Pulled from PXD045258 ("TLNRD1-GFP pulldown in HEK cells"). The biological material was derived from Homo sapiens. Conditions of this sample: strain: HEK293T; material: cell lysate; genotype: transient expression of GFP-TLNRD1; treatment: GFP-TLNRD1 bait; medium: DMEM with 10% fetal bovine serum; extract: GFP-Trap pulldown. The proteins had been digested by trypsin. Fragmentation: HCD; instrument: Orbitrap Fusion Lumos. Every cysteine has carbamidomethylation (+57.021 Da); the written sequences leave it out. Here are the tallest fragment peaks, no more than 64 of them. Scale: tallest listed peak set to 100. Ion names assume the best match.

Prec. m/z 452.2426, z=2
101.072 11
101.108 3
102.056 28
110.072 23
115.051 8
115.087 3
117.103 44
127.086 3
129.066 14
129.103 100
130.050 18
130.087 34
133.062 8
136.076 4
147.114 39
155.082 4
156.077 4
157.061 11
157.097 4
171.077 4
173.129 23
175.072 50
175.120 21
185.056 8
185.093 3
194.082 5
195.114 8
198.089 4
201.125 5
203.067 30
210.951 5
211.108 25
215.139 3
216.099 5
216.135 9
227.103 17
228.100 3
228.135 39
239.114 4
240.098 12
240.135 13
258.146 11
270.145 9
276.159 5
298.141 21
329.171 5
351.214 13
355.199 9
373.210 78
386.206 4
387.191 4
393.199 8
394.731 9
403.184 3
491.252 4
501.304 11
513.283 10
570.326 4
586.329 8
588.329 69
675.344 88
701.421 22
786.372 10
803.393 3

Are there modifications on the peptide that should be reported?
No modifications to list.

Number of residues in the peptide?
Residue count: 8.

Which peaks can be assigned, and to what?
129.103 is y1-H2O | 373.210 is y3 | 175.072 is a2 | 147.114 is y1 | 130.087 is y1-NH3 | 203.067 is b2 | 102.056 is immonium E | 701.421 is y6 | 298.141 is b3-H2O | 351.214 is y6^2+ | 258.146 is y2-H2O | 501.304 is y4 | 394.731 is y7^2+ | 355.199 is y3-H2O | 185.056 is b2-H2O | 276.159 is y2 | 570.326 is y5-H2O | 403.184 is b4 | 101.108 is immonium K

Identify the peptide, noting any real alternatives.
DSLSKPEK
Assignment confidence: 0.99

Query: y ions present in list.
y1, y2, y3, y4, y6 and y7.

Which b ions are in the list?
b2 and b4.

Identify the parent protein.
Proliferation marker protein Ki-67 (MKI67, P46013), residues 459 to 466.